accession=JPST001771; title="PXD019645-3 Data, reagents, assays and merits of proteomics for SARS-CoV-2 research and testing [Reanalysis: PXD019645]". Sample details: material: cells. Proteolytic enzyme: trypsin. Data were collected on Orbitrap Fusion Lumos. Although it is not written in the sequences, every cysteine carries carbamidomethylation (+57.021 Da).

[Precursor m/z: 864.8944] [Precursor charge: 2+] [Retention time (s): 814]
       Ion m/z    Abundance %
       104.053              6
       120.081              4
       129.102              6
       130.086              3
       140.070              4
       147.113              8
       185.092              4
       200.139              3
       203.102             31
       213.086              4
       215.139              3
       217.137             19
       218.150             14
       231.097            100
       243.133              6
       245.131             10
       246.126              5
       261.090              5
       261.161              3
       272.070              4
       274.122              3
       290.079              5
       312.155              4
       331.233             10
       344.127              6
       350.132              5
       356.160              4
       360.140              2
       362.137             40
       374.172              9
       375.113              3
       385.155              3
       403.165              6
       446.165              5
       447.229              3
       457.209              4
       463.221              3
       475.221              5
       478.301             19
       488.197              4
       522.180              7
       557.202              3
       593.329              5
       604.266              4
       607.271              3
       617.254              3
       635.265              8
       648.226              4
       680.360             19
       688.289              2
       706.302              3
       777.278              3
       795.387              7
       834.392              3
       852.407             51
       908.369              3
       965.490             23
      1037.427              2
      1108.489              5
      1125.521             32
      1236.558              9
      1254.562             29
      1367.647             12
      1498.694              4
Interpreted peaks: y1 at 147.113, y2 at 218.150, y3 at 331.233, y4 at 478.301, y5 at 593.329, y6 at 680.360, y7 at 795.387, y8 at 852.407, y9 at 965.490, y10 at 1125.521, y11 at 1254.562, y12 at 1367.647, y13 at 1498.694, b2 at 231.097, b3 at 362.137, b4 at 475.221, b5 at 604.266, y1-H2O at 129.102, y1-NH3 at 130.086, y2-H2O at 200.139, y8-H2O at 834.392, y10-NH3 at 1108.489, y11-H2O at 1236.558, b2-H2O at 213.086, b3-H2O at 344.127, b4-H2O at 457.209, a2 at 203.102, a4 at 447.229, LE-CO internal at 215.139, ML-CO internal at 217.137, LE internal at 243.133, ML internal at 245.131, CL-CO internal at 246.126, EM internal at 261.090, FL internal at 261.161, EC-H2O internal at 272.070, CL internal at 274.122, EC internal at 290.079, SDF internal at 350.132, EML-H2O internal at 356.160, EML internal at 374.172, GDSD internal at 375.113, LEC-H2O internal at 385.155, LEC internal at 403.165, SDFL internal at 463.221, imm M at 104.053, imm F at 120.081
Peptide call: TEMLECLGDSDFLAK - very strong
Modifications: only the fixed ones
Chemical formula: C73H117N17O27S2
Theoretical neutral mass: 1727.7746 Da
Explained intensity: 90%
Backbone bonds with an ion: 13 of 14
Order taken from the database: T1-E2